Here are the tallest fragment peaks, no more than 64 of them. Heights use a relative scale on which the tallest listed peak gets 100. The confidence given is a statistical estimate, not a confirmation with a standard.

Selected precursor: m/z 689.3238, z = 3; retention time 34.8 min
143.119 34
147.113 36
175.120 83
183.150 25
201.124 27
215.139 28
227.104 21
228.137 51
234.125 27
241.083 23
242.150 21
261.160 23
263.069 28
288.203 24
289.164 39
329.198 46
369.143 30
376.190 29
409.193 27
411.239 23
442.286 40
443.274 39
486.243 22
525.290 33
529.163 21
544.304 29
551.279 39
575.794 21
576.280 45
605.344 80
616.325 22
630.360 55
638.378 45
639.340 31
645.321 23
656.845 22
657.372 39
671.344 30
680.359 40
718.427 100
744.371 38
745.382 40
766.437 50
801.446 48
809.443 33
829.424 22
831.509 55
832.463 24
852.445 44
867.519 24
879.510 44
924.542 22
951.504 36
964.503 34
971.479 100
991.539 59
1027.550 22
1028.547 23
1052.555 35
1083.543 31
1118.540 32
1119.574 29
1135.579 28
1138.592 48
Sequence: M(ox)DFDQTDNGFLQLNHVR - good
Modifications: oxidation on M1 | Elemental formula: C88H132N26O30S | Precursor error: +8.3 ppm | Cleavages seen: 8 of 16 | Neutral mass: 2064.950 Da
Ions assigned: 175.120 is y1, 411.239 is y3, 525.290 is y4, 638.378 is y5, 766.437 is y6, 879.510 is y7, 656.845 is y11++, 263.069 is b2
Likely also present: EEQC(cam)ILYLGPR (2+, m/z 689.35): 605.344 is y5, 718.427 is y6, 831.509 is y7, 991.539 is y8

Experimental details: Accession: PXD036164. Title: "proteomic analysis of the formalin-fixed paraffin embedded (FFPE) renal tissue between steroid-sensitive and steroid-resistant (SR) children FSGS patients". The sample was sourced from Homo sapiens. Recorded for this sample: material: kidney biopsy, formalin-fixed paraffin-embedded; clinical group: focal segmental glomerulosclerosis (children). The digest was prepared with trypsin. MS/MS on Q Exactive HF, fragmentation by HCD.